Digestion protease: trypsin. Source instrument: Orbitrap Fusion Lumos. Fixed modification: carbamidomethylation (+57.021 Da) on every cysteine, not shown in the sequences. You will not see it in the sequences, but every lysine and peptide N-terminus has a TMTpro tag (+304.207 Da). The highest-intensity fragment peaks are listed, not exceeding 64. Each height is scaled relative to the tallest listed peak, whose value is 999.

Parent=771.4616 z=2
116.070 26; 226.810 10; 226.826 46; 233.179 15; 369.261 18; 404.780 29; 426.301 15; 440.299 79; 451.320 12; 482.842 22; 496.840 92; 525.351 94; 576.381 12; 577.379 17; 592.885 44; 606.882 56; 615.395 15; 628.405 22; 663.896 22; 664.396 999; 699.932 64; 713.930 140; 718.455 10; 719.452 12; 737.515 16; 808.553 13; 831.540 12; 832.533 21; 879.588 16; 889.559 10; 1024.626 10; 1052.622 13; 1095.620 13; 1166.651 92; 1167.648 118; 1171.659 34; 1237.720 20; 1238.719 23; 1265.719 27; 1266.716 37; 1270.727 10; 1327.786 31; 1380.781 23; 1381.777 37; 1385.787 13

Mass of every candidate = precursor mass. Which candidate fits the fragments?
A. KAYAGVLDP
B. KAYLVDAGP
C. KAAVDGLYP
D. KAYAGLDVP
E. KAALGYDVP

E. Matched ions (b and y): 4 for A, 4 for B, 5 for C, 7 for D and 10 for E.

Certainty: 99%
Identified fragments:
ion	m/z
y1	116.070
b4^2	496.840
b5^2	525.351
b6^2	606.882
b7^2	664.396
b8^2	713.930
b1	737.515
b2	808.553
b3	879.588
b7	1327.786